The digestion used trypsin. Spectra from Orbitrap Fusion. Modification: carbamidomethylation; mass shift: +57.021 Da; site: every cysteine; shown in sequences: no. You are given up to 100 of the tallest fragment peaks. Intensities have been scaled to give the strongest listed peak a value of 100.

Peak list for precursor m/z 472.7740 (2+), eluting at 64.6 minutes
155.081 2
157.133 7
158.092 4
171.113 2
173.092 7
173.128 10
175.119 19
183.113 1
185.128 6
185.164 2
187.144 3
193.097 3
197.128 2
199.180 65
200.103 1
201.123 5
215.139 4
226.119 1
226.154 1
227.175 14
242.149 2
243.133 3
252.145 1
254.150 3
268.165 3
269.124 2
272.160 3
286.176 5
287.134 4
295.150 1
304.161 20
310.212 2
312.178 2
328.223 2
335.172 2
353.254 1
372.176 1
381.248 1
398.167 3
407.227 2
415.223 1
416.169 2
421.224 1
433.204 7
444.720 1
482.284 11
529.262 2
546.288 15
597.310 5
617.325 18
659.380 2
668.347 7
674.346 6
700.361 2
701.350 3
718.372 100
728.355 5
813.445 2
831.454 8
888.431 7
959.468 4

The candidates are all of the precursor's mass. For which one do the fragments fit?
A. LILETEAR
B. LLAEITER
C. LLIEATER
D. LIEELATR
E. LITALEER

E, that is, LITALEER. A count of matched b and y ions gives 4 for A, 5 for B, 5 for C, 4 for D and 9 for E.

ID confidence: 99%
Fragment ions: 175.119 (y1+ +R), 304.161 (y2+ +E), 433.204 (y3+ +E), 546.288 (y4+ +L), 617.325 (y5+ +A), 718.372 (y6+ +T), 831.454 (y7+ +I), 227.175 (b2+ +LI), 328.223 (b3+ +T), 158.092 (y1-NH3+), 287.134 (y2-NH3+), 529.262 (y4-NH3+), 700.361 (y6-H2O+), 701.350 (y6-NH3+), 813.445 (y7-H2O+), 407.227 (y7-H2O++), 310.212 (b3-H2O+), 381.248 (b4-H2O+), 199.180 (a2+), 155.081 (TA-H2O internal), 173.092 (TA internal), 187.144 (IT-CO internal), 197.128 (IT-H2O internal), 215.139 (IT internal), 243.133 (LE internal), 372.176 (LEE internal)
Likely interfering peptide: IATVAAGYADGLHR/3 at m/z 472.25, with 185.128 (b2+), 286.176 (b3+), 312.178 (y2+), 482.284 (y4+), 597.310 (y5+), 668.347 (y6+), 888.431 (y8+), 959.468 (y9+)